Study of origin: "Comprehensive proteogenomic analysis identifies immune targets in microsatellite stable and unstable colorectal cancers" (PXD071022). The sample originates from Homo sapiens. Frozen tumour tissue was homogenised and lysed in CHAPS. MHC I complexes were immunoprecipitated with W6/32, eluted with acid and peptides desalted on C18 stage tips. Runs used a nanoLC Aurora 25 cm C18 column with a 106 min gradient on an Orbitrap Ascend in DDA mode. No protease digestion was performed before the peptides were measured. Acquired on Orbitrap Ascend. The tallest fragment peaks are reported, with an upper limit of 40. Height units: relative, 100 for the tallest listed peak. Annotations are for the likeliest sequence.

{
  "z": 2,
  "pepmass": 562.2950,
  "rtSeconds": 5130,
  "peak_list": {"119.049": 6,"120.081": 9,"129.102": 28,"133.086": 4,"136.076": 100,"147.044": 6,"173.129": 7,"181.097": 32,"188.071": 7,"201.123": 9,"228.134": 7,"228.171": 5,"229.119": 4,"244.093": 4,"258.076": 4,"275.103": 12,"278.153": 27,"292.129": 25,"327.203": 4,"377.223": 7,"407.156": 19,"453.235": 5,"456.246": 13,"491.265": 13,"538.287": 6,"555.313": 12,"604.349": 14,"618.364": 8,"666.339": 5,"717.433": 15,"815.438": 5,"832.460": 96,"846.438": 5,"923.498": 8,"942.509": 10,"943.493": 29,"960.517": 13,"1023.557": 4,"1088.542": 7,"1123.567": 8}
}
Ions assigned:
y2 +KM: 278.153
y3 +V: 377.223
y4 +N: 491.265
y5 +L: 604.349
y6 +L: 717.433
y7 +D: 832.460
y8 +Q: 960.517
b2 +YQ: 292.129
b3 +D: 407.156
b7: 846.438
y7-17: 815.438
y8-18: 942.509
y8-17: 943.493
b2-17: 275.103
int. DL-28: 201.123
int. LN: 228.134
int. VK: 228.171
int. DL: 229.119
int. QD: 244.093
int. LNV: 327.203
int. DLLN: 456.246
imm. Y: 136.076
Leading candidate: YQDLLNVKM - near certain, 99%
Formula: C50H82N12O15S
Error: +1.0 ppm
Backbone bonds with an ion: 7 of 8
Precursor neutral mass: 1122.575 Da